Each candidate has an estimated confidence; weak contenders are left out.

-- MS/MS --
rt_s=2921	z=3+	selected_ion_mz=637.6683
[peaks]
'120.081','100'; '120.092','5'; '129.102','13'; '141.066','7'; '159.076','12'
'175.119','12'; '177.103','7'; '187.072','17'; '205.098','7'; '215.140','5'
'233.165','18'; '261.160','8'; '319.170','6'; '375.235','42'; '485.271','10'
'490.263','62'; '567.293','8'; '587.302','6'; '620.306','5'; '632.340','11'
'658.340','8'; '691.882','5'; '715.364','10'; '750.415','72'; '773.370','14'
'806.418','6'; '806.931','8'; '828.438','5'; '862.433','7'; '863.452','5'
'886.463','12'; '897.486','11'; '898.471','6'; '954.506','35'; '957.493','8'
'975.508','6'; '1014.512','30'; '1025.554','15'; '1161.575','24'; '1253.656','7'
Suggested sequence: GEITEKDLAGFLFDSLR
Estimated probability: 99%
Molecular formula: C86H135N21O28 | Bonds covered: 11 of 16 | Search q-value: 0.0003 | Organism: Cellulophaga lytica | Observed mass: 1909.983 Da | Termini: one end was not made by the enzyme | Order taken from the database: G1-E2, T4-K6, L8-A9, S15-L16
Matched peaks: 120.081: Imm-F; 159.076: a2; 175.119: y1; 177.103: internal GF-CO; 187.072: b2; 205.098: internal GF; 215.140: internal IT; 233.165: internal FL-CO; 261.160: internal FL; 319.170: y5++; 375.235: y3; 490.263: y4; 620.306: y5-NH3; 658.340: b6; 750.415: y6; 773.370: b7; 806.418: y14++; 897.486: y7; 954.506: y8; 957.493: b9; 1014.512: b10; 1161.575: b11; 1253.656: y11

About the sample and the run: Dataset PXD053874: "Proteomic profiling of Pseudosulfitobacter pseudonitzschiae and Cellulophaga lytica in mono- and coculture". Organisms in this study: Cellulophaga lytica and Pseudosulfitobacter pseudonitzschiae. Sample conditions: material: cells from agar colonies; medium: RMAR agar (1.2% agar). Enzymatic digestion was performed using trypsin. Acquisition details: instrument Orbitrap Exploris 480, fragmentation HCD.